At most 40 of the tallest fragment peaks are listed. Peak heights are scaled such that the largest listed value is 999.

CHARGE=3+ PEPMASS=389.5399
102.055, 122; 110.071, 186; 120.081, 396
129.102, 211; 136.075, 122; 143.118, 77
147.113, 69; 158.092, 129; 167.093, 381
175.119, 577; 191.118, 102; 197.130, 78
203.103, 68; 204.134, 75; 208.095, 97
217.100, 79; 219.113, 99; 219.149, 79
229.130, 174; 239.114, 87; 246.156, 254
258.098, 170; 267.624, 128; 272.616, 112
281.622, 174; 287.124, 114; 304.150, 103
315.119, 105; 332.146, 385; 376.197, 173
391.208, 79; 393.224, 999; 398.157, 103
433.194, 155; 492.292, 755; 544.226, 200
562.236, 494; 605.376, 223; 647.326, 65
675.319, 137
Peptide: (cam)-HHTEIVFAR (confidence 0.65); alternatively HH(cam)TEIVFAR (confidence 0.05); alternatively H(cam)HTEIVFAR (confidence 0.05)
The site of the modification is ambiguous.
Measured neutral mass: 1165.598 Da
Annotation, taking the likeliest candidate: 102.06 imm. E; 110.07 imm. H; 120.08 imm. F; 158.09 y1-NH3; 167.09 a1; 175.12 y1; 191.12 FA-CO internal; 208.10 b3-H2O 2+; 217.10 b3 2+; 219.11 FA internal; 229.13 y2-NH3; 239.11 HT internal; 246.16 y2; 272.62 b4-H2O 2+; 281.62 b4 2+; 304.15 a2; 332.15 b2; 376.20 y3-NH3; 393.22 y3; 433.19 b3; 492.29 y4; 544.23 b4-H2O; 562.24 b4; 605.38 y5; 647.33 a5; 675.32 b5

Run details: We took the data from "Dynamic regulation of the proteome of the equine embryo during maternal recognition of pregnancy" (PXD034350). Origin (species): Equus caballus. Embryo samples concentrated on 10K Amicon filters, short SDS-PAGE, in-gel reduction, alkylation, LysC and trypsin digestion; nano-LC on a 50 cm C18 EasySpray column coupled to a Q Exactive HF-X, data-dependent acquisition, MaxQuant analysis. Conditions of this sample: material: embryo (conceptus). Peptides were produced with trypsin as the protease. The fragmentation method was HCD.